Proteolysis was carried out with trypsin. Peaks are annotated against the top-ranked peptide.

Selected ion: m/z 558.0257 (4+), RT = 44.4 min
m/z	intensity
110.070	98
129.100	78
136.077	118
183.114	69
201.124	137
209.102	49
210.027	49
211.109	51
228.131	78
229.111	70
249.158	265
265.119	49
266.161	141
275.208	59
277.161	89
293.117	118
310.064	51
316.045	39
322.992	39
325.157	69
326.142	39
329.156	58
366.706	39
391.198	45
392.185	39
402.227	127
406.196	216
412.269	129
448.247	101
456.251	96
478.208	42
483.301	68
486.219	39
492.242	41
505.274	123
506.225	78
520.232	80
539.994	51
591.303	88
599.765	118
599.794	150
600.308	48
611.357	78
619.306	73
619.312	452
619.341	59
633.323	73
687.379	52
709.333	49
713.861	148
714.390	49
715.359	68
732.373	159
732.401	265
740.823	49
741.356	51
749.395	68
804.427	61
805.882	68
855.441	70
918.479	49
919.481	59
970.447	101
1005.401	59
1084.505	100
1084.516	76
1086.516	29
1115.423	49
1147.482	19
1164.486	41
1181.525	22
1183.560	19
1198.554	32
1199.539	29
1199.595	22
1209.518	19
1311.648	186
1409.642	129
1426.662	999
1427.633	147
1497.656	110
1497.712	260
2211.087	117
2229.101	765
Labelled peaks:
- Imm-H, 110.070
- Imm-Y, 136.077
- internal-AH, 209.102
- a2, 249.158
- internal-HK, 266.161
- y2, 275.208
- internal-YEV, 392.185
- b3, 406.196
- y3, 412.269
- y4, 483.301
- b4, 505.274
- internal-YEVN, 506.225
- y10++, 599.765
- y5, 611.357
- b5, 619.306
- b6-H2O, 714.390
- b6-NH3, 715.359
- b6, 732.401
- y13-NH3++, 740.823
- y14++, 805.882
- y7, 855.441
- y8, 970.447
- y9, 1084.505
- y10-NH3, 1181.525
- y10, 1198.554
- y11, 1311.648
- y12-NH3, 1409.642
- y12, 1426.662
- y13, 1497.712
Candidates:
#1 IYEVNLADLNNDEDQAHKK, probability 99%
PTMs: none | Molecular formula: C95H149N27O35 | Theoretical neutral mass: 2228.0709 Da | Explained intensity: 46% | Bond coverage: 14 of 18 | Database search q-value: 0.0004 | Measured neutral mass: 2228.074 Da | Stretches of unproven order: I1-E3, E13-D14